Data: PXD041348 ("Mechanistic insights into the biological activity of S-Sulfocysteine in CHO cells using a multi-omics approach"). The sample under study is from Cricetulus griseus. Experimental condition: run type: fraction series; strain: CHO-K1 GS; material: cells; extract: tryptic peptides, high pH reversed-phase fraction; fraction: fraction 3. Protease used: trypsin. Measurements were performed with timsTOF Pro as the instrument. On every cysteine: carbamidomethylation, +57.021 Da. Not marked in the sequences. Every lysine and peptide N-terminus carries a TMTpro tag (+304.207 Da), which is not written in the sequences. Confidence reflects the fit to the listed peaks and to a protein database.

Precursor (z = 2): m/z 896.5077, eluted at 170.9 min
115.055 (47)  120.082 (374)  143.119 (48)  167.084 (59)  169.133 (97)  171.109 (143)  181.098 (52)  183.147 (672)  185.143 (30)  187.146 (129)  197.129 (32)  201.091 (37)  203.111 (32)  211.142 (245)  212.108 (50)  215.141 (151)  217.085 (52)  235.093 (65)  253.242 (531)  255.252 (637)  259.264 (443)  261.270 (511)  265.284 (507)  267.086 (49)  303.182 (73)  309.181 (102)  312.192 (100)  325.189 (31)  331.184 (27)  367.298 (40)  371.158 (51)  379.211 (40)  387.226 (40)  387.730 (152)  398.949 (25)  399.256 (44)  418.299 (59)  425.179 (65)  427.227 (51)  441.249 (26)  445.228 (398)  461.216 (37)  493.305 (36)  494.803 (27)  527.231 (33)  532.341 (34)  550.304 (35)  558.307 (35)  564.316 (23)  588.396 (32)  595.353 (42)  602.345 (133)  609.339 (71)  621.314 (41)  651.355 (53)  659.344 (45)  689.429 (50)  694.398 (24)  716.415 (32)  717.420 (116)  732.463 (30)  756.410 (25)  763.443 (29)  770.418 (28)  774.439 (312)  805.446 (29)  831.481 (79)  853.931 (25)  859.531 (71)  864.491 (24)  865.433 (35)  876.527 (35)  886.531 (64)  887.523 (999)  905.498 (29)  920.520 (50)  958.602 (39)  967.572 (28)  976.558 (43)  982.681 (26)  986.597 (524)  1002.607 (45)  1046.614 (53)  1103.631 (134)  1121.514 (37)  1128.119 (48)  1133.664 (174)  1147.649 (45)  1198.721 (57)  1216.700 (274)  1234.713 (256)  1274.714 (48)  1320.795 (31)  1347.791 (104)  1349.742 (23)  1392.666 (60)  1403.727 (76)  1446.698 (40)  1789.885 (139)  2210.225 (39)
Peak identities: 235.093 y2 +TD, 445.228 y4 +PL, 558.307 y5 +L, 905.498 y8 +VFT, 418.299 b1 +L, 532.341 b2 +N, 717.420 b4 +GQ, 774.439 b5 +G, 887.523 b6 +L, 986.597 b7 +V, 1133.664 b8 +F, 1234.713 b9 +T, 1347.791 b10 +L, 217.085 y2-H2O, 1216.700 b9-H2O, 689.429 a4, 859.531 a6, 958.602 a7, 312.192 int. TLP, 120.082 Imm-F
Candidate peptides: {"LNGQGLVFTLPLTD": "99%"}
Mods: only the fixed ones
Mass error: -5.3 ppm
Backbone bonds with an ion: 10 of 13
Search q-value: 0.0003
From protein: Splicing factor 3A subunit 1 (Sf3a1, G3I142)
Protein's organism: Cricetulus griseus
Stretches of unproven order: G3-Q4, P11-L12, T13-D14